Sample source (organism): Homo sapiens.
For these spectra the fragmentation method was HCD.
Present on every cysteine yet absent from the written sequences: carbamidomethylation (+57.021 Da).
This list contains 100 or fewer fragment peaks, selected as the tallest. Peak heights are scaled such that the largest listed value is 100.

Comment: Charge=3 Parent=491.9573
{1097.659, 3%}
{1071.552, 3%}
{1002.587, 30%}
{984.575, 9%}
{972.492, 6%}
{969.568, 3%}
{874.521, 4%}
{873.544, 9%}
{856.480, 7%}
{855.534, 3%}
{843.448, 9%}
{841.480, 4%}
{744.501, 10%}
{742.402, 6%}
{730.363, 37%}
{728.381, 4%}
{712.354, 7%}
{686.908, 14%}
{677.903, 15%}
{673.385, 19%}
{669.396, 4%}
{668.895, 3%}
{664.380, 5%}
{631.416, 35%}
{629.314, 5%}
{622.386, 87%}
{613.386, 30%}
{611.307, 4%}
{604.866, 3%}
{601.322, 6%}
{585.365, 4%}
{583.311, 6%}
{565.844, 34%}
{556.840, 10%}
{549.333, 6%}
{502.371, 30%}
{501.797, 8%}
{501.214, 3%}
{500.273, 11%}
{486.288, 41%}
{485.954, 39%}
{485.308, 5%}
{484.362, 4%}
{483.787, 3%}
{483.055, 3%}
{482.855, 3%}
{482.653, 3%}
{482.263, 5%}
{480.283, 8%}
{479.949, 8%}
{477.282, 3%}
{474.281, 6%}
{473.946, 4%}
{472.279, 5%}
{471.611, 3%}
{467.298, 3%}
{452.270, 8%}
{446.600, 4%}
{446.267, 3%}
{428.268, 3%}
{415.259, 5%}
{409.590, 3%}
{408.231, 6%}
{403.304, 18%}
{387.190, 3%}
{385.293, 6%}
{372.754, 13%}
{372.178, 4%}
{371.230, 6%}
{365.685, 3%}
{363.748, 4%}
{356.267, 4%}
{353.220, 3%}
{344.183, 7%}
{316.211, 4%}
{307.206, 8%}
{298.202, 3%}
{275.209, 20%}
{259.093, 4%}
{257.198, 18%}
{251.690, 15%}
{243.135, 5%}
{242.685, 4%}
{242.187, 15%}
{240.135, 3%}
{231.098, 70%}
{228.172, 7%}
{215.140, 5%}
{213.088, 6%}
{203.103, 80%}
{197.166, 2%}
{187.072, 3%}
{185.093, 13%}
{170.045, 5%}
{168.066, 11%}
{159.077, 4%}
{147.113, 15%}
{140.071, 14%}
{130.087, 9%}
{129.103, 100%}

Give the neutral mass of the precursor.
Computed: 1472.850 Da. Method: (m/z − 1.00728) × 3.

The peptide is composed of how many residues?
The peptide is 12 residues long.

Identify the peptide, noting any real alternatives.
1) TELKEEIEVKKK 99%

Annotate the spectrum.
129.10 [y1-18], 622.39 [y10^2+], 203.10 [a2], 231.10 [b2], 486.29 [precursor-18^3+ iso1], 485.95 [precursor-18^3+], 730.36 [b6], 631.42 [y5], 565.84 [y9^2+], 1002.59 [y8], 613.39 [y10-18^2+], 502.37 [y4], 275.21 [y2], 403.30 [y3], 257.20 [y2-18], 242.19 [int. LK], 251.69 [y4^2+], 147.11 [y1], 677.90 [y11-18^2+], 686.91 [y11^2+], 372.75 [y6^2+], 500.27 [int. ELKE], 556.84 [y9-18^2+], 744.50 [y6], 130.09 [y1-17], 873.54 [y7], 843.45 [b7], 984.58 [y8-18], 501.80 [y8^2+], 307.21 [y5-18^2+], 712.35 [b6-18], 344.18 [b3], 228.17 [int. VK], 972.49 [b8], 601.32 [b5], 583.31 [b5-18], 371.23 [int. ELK], 213.09 [b2-18], 385.29 [y3-18], 664.38 [b11^2+], 415.26 [y10^3+], 243.14 [int. EL], 472.28 [b4], 215.14 [int. EL-28], 485.31 [int. EVKK], 484.36 [y4-18], 363.75 [y6-18^2+], 316.21 [y5^2+], 356.27 [int. VKK], 372.18 [int. EEI], 259.09 [int. EE], 387.19 [int. KEE], 365.69 [b6^2+], 353.22 [int. ELK-18], 855.53 [y7-18], 1071.55 [b9], 428.27 [y7-18^2+]